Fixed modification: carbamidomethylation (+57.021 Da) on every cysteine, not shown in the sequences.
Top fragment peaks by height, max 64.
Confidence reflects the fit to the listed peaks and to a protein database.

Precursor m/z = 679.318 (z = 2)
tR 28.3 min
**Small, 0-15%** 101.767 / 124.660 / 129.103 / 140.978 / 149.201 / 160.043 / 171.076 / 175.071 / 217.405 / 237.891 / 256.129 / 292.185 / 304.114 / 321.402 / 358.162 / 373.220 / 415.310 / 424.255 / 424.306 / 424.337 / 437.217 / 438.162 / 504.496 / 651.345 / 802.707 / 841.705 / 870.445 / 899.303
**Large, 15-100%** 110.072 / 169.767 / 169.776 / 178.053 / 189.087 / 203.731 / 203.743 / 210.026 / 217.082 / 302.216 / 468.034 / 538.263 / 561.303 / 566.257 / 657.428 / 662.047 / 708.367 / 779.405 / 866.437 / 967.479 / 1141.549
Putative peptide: SESSTSAFSTPTR
Estimated probability: 0.99
Could also be: n/a
Modifications: none
Molecular formula: C55H88N16O24
Calculated monoisotopic mass: 1356.6157 Da
From protein: PH-interacting protein (PHIP, Q8WWQ0)
Protein positions: 1471-1483
Order not shown by the fragments: S1-E2, S9-T10, P11-R13
Interpreted peaks:
866.44: y8
189.09: a2
1141.55: y11
708.37: y6
217.08: b2
967.48: y9
779.41: y7
561.30: y5
304.11: b3
373.22: y3

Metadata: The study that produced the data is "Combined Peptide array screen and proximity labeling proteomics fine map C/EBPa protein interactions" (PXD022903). The sample under study is from Homo sapiens. Sample details: strain: NB4; material: cells; extract: neutravidin pulldown of biotinylated proteins; method: BioID, label-free DDA, Q Exactive HF-X. The proteins had been digested by trypsin. MS2 fragmentation method: HCD.